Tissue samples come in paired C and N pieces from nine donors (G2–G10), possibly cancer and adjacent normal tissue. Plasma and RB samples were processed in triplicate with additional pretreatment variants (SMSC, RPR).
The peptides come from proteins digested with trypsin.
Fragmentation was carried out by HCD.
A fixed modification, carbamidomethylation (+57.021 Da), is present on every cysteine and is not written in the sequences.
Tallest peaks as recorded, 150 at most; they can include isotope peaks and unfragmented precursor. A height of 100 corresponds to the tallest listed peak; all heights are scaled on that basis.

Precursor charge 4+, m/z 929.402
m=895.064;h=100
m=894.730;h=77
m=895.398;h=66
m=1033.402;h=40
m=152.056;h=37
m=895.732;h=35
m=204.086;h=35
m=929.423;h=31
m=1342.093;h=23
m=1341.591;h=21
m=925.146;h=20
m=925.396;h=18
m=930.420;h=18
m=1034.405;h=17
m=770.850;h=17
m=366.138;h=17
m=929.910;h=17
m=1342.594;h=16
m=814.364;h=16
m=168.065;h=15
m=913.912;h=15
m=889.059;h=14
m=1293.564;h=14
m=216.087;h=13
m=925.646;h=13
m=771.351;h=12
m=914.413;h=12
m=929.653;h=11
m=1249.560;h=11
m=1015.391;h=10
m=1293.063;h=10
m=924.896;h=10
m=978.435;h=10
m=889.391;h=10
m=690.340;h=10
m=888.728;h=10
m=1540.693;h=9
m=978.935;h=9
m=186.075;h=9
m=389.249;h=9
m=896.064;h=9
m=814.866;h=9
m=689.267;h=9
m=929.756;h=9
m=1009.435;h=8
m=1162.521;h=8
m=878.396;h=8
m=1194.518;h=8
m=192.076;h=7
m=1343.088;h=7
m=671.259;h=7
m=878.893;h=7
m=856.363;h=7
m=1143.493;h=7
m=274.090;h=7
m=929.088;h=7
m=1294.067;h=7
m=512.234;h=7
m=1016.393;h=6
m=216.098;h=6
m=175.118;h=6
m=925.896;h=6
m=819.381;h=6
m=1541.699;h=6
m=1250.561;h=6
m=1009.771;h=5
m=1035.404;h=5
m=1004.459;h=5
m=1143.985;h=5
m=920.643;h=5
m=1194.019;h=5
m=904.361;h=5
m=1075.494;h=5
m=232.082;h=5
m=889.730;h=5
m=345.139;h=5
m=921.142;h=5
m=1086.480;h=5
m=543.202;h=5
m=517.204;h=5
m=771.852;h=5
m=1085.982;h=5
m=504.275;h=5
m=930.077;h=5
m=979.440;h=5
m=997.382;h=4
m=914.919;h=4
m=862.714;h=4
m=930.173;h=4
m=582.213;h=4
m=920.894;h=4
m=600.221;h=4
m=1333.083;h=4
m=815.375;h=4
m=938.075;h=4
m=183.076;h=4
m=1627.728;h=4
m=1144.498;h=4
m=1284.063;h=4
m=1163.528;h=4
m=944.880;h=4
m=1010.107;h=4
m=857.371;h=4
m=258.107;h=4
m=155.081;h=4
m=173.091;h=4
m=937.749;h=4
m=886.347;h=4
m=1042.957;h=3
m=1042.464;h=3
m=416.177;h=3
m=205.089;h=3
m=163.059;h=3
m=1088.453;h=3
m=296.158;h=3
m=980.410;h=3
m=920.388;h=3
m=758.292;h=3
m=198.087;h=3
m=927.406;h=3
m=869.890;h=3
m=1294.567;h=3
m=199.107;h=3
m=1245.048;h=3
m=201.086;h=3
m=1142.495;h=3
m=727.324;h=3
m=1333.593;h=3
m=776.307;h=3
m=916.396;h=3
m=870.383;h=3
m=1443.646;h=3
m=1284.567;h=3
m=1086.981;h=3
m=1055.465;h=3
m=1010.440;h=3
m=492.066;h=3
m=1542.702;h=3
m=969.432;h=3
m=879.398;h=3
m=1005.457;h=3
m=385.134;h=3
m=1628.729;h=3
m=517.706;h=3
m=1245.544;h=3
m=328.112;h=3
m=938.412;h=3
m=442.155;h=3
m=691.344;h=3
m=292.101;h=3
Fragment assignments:
175.118	y1 +R
389.249	y3 +TL
504.275	y4 +D
690.340	y6 +GE
819.381	y7 +E
1004.459	y9 +GQ
1075.494	y10 +A
1162.521	y11 +S
1249.560	y12 +S
1443.646	y14 +GH
1540.693	y15 +P
770.850	y15 2+
1627.728	y16 +S
814.364	y16 2+
878.396	y17 2+ +Q
913.912	y18 2+ +A
978.435	y19 2+ +E
1042.464	y20 2+ +Q
1085.982	y21 2+ +S
1143.493	y22 2+ +D
1194.019	y23 2+ +T
1293.063	y25 2+ +PT
1341.591	y26 2+ +P
894.730	y26 3+
937.749	y27 3+ +E
1009.435	y29 3+ +SQ
201.086	b2 +EA
689.267	b8
776.307	b9 +S
904.361	b10 +Q
1033.402	b11 +E
969.432	y19-H2O 2+
1284.063	y25-H2O 2+
183.076	b2-H2O
385.134	b4-H2O
442.155	b5-H2O
543.202	b6-H2O
600.221	b7-H2O
671.259	b8-H2O
758.292	b9-H2O
886.347	b10-H2O
1015.391	b11-H2O
173.091	a2
924.896	precursor-H2O 4+
925.146	precursor-NH3 4+
155.081	int. PG
198.087	int. SQ-H2O
199.107	int. PT
216.098	int. SQ
258.107	int. QE
296.158	int. PPT
345.139	int. SQE
416.177	int. ASQE
512.234	int. PPTTD
691.344	y6 isotope
771.351	y15 2+ isotope
771.852	y15 2+ 2nd isotope
814.866	y16 2+ isotope
878.893	y17 2+ isotope
879.398	y17 2+ 2nd isotope
895.064	y26 3+ isotope
895.398	y26 3+ 2nd isotope
895.732	y26 3+ 3rd isotope
914.413	y18 2+ isotope
914.919	y18 2+ 2nd isotope
925.396	precursor-NH3 4+ isotope
925.646	precursor-NH3 4+ 2nd isotope
925.896	precursor-NH3 4+ 3rd isotope
978.935	y19 2+ isotope
979.440	y19 2+ 2nd isotope
1005.457	y9 isotope
1009.771	y29 3+ isotope
1010.107	y29 3+ 2nd isotope
1010.440	y29 3+ 3rd isotope
1016.393	b11-H2O isotope
1034.405	b11 isotope
1035.404	b11 2nd isotope
1042.957	y20 2+ isotope
1086.480	y21 2+ isotope
1086.981	y21 2+ 2nd isotope
1143.985	y22 2+ isotope
1163.528	y11 isotope
1194.518	y23 2+ isotope
1250.561	y12 isotope
1284.567	y25-H2O 2+ isotope
1293.564	y25 2+ isotope
1294.067	y25 2+ 2nd isotope
1294.567	y25 2+ 3rd isotope
1342.093	y26 2+ isotope
1342.594	y26 2+ 2nd isotope
1343.088	y26 2+ 3rd isotope
1541.699	y15 isotope
1542.702	y15 2nd isotope
1628.729	y16 isotope
Peptide: EASDGTGASQEPPTTDSQEAQSPGHSSAGQEGEDTLR (very strong)
PTMs: none; Explained intensity: 69%; Bond coverage: 25 of 36; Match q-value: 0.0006